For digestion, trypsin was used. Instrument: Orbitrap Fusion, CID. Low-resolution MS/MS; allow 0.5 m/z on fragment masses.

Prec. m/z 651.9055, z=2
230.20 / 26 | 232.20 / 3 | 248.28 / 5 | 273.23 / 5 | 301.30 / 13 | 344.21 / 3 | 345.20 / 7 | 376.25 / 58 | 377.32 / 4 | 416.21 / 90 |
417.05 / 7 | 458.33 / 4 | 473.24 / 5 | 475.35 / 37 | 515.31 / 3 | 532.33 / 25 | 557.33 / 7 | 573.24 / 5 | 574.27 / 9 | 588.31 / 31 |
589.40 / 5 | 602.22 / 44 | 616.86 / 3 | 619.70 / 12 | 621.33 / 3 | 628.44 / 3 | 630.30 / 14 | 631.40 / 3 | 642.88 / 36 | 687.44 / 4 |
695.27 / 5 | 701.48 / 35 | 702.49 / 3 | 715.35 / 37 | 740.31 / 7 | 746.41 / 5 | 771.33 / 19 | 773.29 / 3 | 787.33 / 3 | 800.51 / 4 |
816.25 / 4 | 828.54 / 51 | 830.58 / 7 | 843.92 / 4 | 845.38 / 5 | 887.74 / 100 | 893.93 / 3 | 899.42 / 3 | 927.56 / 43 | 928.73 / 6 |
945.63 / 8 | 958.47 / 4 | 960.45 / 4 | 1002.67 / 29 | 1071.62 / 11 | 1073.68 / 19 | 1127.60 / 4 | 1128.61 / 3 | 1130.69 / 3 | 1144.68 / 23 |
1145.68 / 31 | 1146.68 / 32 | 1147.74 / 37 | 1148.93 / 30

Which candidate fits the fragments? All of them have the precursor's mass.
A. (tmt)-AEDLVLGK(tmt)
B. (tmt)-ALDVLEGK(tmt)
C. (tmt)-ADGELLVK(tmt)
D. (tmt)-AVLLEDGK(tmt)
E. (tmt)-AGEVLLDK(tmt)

C
The b and y ions that match come to 4 for A, 5 for B, 14 for C, 4 for D and 7 for E.

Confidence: very high
Peak labels:
273.23	a1
301.30	b1
376.25	y1
377.32	y1 isotope
416.21	b2
417.05	b2 isotope
458.33	y2-NH3
473.24	b3
475.35	y2
574.27	a4
588.31	y3
589.40	y3 isotope
602.22	b4
642.88	parent-H2O^2
687.44	a5
701.48	y4
702.49	y4 isotope
715.35	b5
800.51	a6
828.54	b6
830.58	y5
887.74	y6
927.56	b7
928.73	b7 isotope
1002.67	y7